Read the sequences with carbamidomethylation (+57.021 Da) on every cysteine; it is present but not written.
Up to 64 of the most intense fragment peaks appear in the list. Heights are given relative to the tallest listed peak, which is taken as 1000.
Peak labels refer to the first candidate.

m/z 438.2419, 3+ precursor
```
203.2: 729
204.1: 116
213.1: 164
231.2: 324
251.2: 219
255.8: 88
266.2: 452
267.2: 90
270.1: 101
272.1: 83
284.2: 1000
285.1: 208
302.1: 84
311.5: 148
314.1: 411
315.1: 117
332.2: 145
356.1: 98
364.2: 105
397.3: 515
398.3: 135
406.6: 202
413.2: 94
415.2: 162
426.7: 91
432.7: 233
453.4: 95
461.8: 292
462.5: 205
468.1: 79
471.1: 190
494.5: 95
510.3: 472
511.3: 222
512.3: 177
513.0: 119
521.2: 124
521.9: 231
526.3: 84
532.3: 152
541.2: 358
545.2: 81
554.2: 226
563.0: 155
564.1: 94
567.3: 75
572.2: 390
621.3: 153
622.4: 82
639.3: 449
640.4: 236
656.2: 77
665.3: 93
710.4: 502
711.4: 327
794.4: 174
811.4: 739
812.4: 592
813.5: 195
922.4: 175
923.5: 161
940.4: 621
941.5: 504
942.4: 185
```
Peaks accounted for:
284.2	y2 +HK
397.3	y3 +L
510.3	y4 +L
255.8	y4^2
639.3	y5 +E
710.4	y6 +A
811.4	y7 +T
940.4	y8 +E
314.1	y8^3
521.2	y9^2 +T
572.2	y10^2 +T
272.1	b3 +GIT
302.1	b6^2 +TET
266.2	y2-H2O
794.4	y7-NH3
656.2	b7-H2O
398.3	y3 13C
640.4	y5 13C
Candidate: GITTETAELLHK
Estimated confidence: high
Alternative assignments: none
Mods: none | Calculated mass: 1311.7034 Da | Cleavages seen: 9 of 11 | Source protein: UPF0478 protein YtxG (ytxG, P40779) | Residues: 50-61 | Protein's organism: Bacillus subtilis

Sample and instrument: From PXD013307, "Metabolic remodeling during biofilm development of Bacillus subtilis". Sample from Bacillus subtilis subsp. subtilis NCIB 3610 = ATCC 6051 = DSM 10. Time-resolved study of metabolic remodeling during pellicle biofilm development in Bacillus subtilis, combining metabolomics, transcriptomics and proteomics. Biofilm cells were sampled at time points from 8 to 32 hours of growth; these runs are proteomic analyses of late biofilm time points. The sample: strain: NCIB 3610; material: pellicle biofilm cells; time: 32 h. Proteins were proteolysed with trypsin. Precursors were fragmented using HCD. The fragment scans are low resolution (about ±0.5 m/z).